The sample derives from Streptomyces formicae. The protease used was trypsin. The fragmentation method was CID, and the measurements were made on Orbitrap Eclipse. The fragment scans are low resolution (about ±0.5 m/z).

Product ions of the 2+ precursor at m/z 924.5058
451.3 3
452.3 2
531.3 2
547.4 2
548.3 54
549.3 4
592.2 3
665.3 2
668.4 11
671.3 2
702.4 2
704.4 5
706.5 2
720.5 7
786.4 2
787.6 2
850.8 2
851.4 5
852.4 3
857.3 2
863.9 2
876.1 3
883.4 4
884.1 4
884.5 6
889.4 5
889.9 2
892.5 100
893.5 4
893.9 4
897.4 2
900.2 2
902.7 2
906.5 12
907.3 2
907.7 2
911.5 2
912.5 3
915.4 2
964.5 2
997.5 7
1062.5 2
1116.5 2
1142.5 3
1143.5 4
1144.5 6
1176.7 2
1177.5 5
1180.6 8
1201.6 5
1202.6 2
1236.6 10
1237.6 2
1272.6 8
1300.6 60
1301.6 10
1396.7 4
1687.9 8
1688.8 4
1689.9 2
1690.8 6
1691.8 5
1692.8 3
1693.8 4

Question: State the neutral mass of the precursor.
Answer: 1846.997 Da [(m/z − 1.00728) × 2].

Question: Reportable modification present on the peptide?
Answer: Yes. What should be reported: a TMTpro tag on the N-terminus, oxidation on M7 and a TMTpro tag on K11.

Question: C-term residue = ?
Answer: K = lysine.

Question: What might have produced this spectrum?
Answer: (tmtpro)-FTDSELM(ox)GVPK(tmtpro) [0.99]

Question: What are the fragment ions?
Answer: 451.3 [y1] | 531.3 [y2-NH3] | 547.4 [y7^2+] | 548.3 [y2] | 549.3 [y2 iso1] | 668.4 [b3] | 704.4 [y4] | 851.4 [y5] | 852.4 [y5 iso1] | 884.5 [b5] | 915.4 [prec-H2O^2+] | 964.5 [y6] | 997.5 [b6] | 1144.5 [b7] | 1180.6 [y8] | 1201.6 [b8] | 1202.6 [b8 iso1] | 1272.6 [a9] | 1300.6 [b9] | 1301.6 [b9 iso1] | 1396.7 [y10]

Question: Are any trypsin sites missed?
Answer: No site was missed.